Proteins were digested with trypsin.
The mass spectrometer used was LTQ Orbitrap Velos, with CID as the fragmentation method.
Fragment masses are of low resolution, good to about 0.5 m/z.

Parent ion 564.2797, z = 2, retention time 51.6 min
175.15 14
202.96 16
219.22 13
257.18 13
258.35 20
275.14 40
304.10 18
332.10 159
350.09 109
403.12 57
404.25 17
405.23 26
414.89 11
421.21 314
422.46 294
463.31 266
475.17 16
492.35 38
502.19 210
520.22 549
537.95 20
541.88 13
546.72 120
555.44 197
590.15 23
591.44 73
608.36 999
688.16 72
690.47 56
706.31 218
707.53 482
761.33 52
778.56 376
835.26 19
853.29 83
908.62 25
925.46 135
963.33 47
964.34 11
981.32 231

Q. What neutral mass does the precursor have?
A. Taking the proton mass 1.00728 off the m/z and then multiplying by 2 gives 1126.545 Da.

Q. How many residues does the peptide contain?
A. Residue count: 9.

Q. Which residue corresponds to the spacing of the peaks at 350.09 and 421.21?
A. The peaks are 71.12 apart, matching alanine (A) with residue mass 71.04.

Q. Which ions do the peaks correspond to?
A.
| m/z | ion |
|---|---|
| 608.36 | y4 |
| 520.22 | b5 |
| 707.53 | y5 |
| 778.56 | y6 |
| 421.21 | b4 |
| 463.31 | y7++ |
| 981.32 | b8 |
| 706.31 | b6 |
| 502.19 | b5-H2O |
| 555.44 | parent-H2O++ |
| 332.10 | b3-H2O |
| 925.46 | y7 |
| 350.09 | b3 |
| 853.29 | b7 |
| 591.44 | y4-NH3 |
| 688.16 | b6-H2O |
| 403.12 | b4-H2O |
| 690.47 | y5-NH3 |
| 761.33 | y6-NH3 |
| 963.33 | b8-H2O |
| 275.14 | y2 |
| 492.35 | a5 |
| 405.23 | y3-NH3 |
| 908.62 | y7-NH3 |
| 590.15 | y4-H2O |

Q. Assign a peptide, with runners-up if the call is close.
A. DSFAVWFQK (99%)

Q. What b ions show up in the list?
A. b3, b4, b5, b6, b7 and b8.